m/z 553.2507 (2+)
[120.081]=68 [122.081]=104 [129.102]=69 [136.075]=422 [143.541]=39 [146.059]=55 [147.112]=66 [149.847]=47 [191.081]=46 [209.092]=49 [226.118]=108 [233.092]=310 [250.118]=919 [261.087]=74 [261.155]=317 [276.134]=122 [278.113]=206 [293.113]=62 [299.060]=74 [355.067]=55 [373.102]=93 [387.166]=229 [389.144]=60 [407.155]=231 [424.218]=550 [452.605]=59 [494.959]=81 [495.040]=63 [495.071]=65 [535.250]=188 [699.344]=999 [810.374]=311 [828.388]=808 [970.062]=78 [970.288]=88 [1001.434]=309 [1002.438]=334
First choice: NYEFQYNK, probability 0.99
Molecular formula: C51H68N12O16; Calculated mass: 1104.4876 Da; Precursor error: -0.7 ppm; Share of listed intensity explained: 71%; Bonds covered: 5 of 7; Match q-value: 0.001; Observed mass: 1104.487 Da
Peak annotations: 120.081: Imm-F; 129.102: y1-H2O; 136.075: Imm-Y; 147.112: y1; 250.118: a2; 261.087: b2-NH3; 261.155: y2; 276.134: FQ internal; 278.113: b2; 293.113: YE internal; 389.144: b3-H2O; 407.155: b3; 424.218: y3; 535.250: y4-NH3; 699.344: y5; 810.374: y6-H2O; 828.388: y6

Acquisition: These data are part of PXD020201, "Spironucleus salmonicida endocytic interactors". The origin of the sample is Spironucleus salmonicida. Sample conditions: extract: native anti-HA co-immunoprecipitation eluate. The peptides result from digestion with trypsin. Instrument: Orbitrap Fusion Lumos.